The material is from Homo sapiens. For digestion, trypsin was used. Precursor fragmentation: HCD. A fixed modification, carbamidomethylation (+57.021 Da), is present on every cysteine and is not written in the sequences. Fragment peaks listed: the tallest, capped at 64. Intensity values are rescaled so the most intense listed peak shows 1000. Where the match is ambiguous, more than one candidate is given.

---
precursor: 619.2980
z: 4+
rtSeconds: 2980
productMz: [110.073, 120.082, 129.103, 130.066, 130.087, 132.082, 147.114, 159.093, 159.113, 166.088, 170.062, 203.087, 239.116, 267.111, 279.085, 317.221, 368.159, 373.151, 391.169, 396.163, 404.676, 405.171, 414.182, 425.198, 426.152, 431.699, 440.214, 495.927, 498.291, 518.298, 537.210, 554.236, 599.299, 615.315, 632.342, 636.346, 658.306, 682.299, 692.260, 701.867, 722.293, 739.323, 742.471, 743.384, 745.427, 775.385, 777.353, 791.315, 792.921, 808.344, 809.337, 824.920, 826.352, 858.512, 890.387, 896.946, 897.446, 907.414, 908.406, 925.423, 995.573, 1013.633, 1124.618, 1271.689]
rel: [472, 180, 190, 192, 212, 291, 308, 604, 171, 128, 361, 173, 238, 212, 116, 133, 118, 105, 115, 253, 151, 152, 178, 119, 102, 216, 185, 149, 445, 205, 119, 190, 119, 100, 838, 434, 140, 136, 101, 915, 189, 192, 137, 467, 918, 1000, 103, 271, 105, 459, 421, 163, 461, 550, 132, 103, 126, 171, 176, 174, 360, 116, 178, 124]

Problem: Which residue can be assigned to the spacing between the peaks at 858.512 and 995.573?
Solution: A gap of 137.061 fits histidine (H), residue mass 137.059.

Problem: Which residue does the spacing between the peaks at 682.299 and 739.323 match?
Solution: Subtraction gives 57.024, which matches the residue mass of glycine (G) (57.021).

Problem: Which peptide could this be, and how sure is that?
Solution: WTHEQGSVM[+15.9949]MFEHLINSNGIK (85%); alternatively WTHEQGSVMM[+15.9949]FEHLINSNGIK (10%)
These differ only in where the modification sits.

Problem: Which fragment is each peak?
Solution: y13(2+) at 775.385, y7 at 745.427, y12(2+) at 701.867, y6 at 632.342, imm W at 159.093, y8 at 858.512, imm H at 110.073, y13-CH4SO(2+) at 743.384, b7 at 826.352, b7-H2O at 808.344, y9(2+) at 498.291, y11(2+) at 636.346, y9 at 995.573, y1 at 147.114, internal-TH at 239.116, y1-NH3 at 130.087, internal-HE at 267.111, y5 at 518.298, b6 at 739.323, b4 at 554.236, y1-H2O at 129.103, b6-NH3 at 722.293, imm F at 120.082, y10 at 1124.618, internal-FEH at 414.182, b8-NH3 at 908.406, b8 at 925.423, b8-H2O at 907.414, y3(2+) at 159.113, y14(2+) at 824.920, b7-NH3(2+) at 405.171, b7-H2O(2+) at 404.676, b5 at 682.299, y3 at 317.221, y16(2+)+i at 897.446, y11 at 1271.689, b3 at 425.198, internal-THE at 368.159, internal-M[+15.9949]M at 279.085, internal-GSVM[+15.9949] at 391.169, internal-NSNG at 373.151, y14-CH4SO(2+) at 792.921, y16(2+) at 896.946, internal-M[+15.9949]MF at 426.152, y6-NH3 at 615.315

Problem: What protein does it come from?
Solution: Deoxynucleoside triphosphate triphosphohydrolase SAMHD1 (SAMHD1, Q9Y3Z3), residues 231 to 251.

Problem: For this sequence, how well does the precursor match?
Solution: Since the calculated m/z is 619.2952, the error works out to +4.5 ppm.

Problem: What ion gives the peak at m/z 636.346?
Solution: The signal at m/z 636.346 is annotated y11(2+): the last 11 residues (FEHLINSNGIK), charge 2+.

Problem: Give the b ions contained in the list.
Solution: b3, b4, b5, b6, b7 and b8.